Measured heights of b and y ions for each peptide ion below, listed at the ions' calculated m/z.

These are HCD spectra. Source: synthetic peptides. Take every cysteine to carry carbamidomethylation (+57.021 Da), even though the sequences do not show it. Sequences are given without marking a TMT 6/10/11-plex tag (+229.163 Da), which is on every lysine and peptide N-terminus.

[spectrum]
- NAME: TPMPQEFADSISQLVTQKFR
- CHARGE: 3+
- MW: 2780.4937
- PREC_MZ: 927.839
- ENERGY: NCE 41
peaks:
175.119 17% = y1
322.187 7% = y2
331.218 76% = b1
428.271 5% = b2
454.779 5% = y5++
504.314 4% = y6++
559.311 100% = b3
560.856 4% = y7++
668.401 8% = y9++
679.445 5% = y3
724.943 4% = y10++
768.459 18% = y11++
784.422 18% = b5
807.504 6% = y4
825.972 3% = y12++
861.491 6% = y13++
908.552 23% = y5
913.465 36% = b6
935.025 8% = y14++
1007.620 22% = y6
1060.533 7% = b7
1112.102 7% = y17++
1120.704 11% = y7
1177.622 3% = y18++
1246.598 6% = b9
1248.763 4% = y8
1335.795 21% = y9
1535.911 7% = y11

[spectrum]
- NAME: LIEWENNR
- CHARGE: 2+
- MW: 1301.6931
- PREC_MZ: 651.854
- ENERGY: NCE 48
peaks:
175.119 56% = y1
289.162 12% = y2
343.254 100% = b1
403.205 29% = y3
456.338 44% = b2
532.247 7% = y4
585.381 74% = b3
718.327 18% = y5
771.460 11% = b4
847.369 6% = y6
900.503 4% = b5
960.453 5% = y7
1014.546 1% = b6

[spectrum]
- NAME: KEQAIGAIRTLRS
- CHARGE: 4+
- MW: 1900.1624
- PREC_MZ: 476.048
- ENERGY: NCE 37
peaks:
294.218 11% = b1++
358.739 28% = b2++
375.235 6% = y3
422.768 56% = b3++
437.267 6% = y8++
458.287 100% = b4++
514.829 17% = b5++
529.327 22% = y10++
543.340 83% = b6++
547.347 17% = b11+++
578.858 61% = b7++
593.357 17% = y11++
635.400 6% = b8++
657.878 11% = y12++

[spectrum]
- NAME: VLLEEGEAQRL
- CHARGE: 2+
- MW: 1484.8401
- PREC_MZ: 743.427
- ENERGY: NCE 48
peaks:
132.102 3% = y1
288.203 11% = y2
329.239 100% = b1
416.262 5% = y3
442.323 67% = b2
487.299 16% = y4
555.407 32% = b3
616.341 2% = y5
673.363 12% = y6
684.449 27% = b4
802.405 7% = y7
813.492 11% = b5
870.513 13% = b6
931.448 7% = y8
999.556 6% = b7
1044.532 10% = y9
1157.616 3% = y10

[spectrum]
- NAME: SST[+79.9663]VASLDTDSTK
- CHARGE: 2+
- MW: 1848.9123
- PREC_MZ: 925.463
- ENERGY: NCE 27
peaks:
317.202 21% = b1
376.276 19% = y1
404.234 13% = b2
477.323 11% = y2
564.355 100% = y3
585.248 29% = b3
679.382 6% = y4
684.317 17% = b4
755.354 41% = b5
780.430 66% = y5
895.457 32% = y6
1008.541 17% = y7
1070.497 30% = b8
1095.573 35% = y8
1166.610 57% = y9
1265.679 53% = y10
1286.571 22% = b10

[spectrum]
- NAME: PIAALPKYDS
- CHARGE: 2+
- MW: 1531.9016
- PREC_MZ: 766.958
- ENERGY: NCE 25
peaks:
440.307 18% = b2
511.344 15% = b3
575.392 10% = b7++
582.381 16% = b4
695.465 32% = b5
714.437 100% = b9++
838.451 40% = y5
951.535 17% = y6
1022.572 13% = y7
1093.609 15% = y8

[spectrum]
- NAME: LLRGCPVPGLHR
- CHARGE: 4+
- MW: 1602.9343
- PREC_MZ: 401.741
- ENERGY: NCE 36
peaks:
156.593 2% = y2++
175.119 19% = y1
290.172 7% = y5++
306.723 9% = b3++
312.178 8% = y2
335.234 12% = b4++
343.254 5% = b1
415.249 100% = b5++
425.262 6% = y3
456.338 2% = b2
463.776 10% = b6++
482.283 22% = y4
513.310 7% = b7++
579.336 51% = y5
590.347 4% = b9++
669.461 1% = b4